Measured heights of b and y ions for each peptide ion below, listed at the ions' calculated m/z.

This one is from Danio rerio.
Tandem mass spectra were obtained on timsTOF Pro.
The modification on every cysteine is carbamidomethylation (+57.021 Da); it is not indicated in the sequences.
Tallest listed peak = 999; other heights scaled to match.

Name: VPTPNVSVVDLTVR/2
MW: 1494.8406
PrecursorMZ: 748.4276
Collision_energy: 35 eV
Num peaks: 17
298.176 888 b3
375.235 53 y3
488.319 742 y4
509.272 298 b5
603.346 280 y5
608.340 444 b6
695.372 129 b7
702.414 210 y6
794.441 216 b8
801.483 397 y7
888.515 999 y8
893.509 53 b9
987.583 240 y9
1008.536 240 b10
1101.626 199 y10
1198.679 368 y11
1299.727 70 y12

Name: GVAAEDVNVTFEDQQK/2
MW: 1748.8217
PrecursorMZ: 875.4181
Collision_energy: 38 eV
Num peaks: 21
228.134 102 b3
275.171 336 y2
299.171 754 b4
403.230 296 y3
428.214 826 b5
518.257 816 y4
543.241 754 b6
642.309 510 b7
647.299 928 y5
756.352 449 b8
794.368 724 y6
855.421 357 b9
895.416 999 y7
956.468 204 b10
994.484 265 y8
1103.537 112 b11
1108.527 92 y9
1207.595 255 y10
1322.622 347 y11
1347.606 194 b13
1451.665 92 y12

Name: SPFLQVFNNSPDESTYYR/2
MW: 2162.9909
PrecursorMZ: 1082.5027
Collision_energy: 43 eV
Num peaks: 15
338.182 328 y2
445.245 281 b4
501.246 172 y3
573.303 671 b5
602.293 593 y4
672.372 172 b6
689.325 999 y5
818.368 297 y6
819.440 531 b7
933.395 702 y7
933.483 172 b8
1030.448 156 y8
1117.480 172 y9
1134.558 140 b10
1231.523 281 y10

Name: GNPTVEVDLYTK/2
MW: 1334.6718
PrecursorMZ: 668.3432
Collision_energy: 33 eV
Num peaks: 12
248.160 223 y2
370.172 181 b4
411.224 175 y3
469.241 133 b5
524.308 266 y4
598.283 181 b6
639.335 292 y5
738.403 393 y6
867.446 999 y7
966.514 324 y8
1067.562 627 y9
1164.615 53 y10